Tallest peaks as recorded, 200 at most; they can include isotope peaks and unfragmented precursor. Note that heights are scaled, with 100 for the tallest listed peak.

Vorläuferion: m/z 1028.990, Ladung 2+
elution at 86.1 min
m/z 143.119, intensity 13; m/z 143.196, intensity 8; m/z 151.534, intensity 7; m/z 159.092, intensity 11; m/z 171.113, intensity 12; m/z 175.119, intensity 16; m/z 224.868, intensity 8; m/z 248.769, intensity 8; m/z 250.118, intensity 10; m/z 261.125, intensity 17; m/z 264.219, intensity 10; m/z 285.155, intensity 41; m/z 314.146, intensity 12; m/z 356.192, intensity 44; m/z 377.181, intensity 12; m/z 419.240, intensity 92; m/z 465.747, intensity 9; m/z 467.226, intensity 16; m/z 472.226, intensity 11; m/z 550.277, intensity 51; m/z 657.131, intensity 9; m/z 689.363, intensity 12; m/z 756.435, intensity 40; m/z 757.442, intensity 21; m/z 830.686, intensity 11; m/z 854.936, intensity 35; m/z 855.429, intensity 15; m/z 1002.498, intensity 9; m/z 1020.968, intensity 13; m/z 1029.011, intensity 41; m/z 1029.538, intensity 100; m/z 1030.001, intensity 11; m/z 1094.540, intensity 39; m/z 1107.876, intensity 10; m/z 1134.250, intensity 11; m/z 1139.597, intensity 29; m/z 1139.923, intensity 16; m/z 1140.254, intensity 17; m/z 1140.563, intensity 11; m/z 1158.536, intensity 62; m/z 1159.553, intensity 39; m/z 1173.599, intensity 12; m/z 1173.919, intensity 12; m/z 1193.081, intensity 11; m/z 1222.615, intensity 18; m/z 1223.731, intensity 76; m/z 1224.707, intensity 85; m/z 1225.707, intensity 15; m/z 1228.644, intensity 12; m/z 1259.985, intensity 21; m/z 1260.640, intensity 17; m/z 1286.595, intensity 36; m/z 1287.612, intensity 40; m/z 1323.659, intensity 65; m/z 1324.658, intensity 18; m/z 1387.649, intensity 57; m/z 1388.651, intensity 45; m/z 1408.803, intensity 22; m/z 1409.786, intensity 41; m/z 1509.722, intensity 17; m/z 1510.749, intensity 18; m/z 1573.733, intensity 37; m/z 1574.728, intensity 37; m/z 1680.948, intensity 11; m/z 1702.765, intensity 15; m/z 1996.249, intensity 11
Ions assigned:
m/z 143.119: a2
m/z 159.092: immonium W
m/z 171.113: b2
m/z 175.119: y1
m/z 285.155: b3
m/z 314.146: int(NAQ)
m/z 356.192: b4
m/z 419.240: y3
m/z 467.226: b5-NH3
m/z 550.277: y4
m/z 1094.540: y10-CH4SO
m/z 1158.536: y10
m/z 1286.595: y11
m/z 1387.649: y12
m/z 1388.651: y12 13C
m/z 1509.722: y13-CH4SO
m/z 1573.733: y13
m/z 1574.728: y13 13C
Leading candidate: GLNAQWTQGGLM(ox)YAMPFR
ID confidence: 98%
Modifications: oxidation on M12
Molecular formula: C92H137N25O25S2
Protein match: L-aspartate-binding protein / L-glutamate-binding protein / L-glutamine-binding protein / L-asparagine-binding protein (Pden_0793, A1B061)
Residues: 324-341
Protein's organism: Paracoccus denitrificans
Observed mass: 2055.965 Da
Residues whose order the peaks leave open: G1-L2, G9-A14, P16-F17

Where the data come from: In terms of species, the sample is from Paracoccus denitrificans SD1. Sample conditions: material: cells. Protein cleavage by trypsin. The peptide ions were fragmented by HCD; the mass spectrometer was Orbitrap Exploris 480.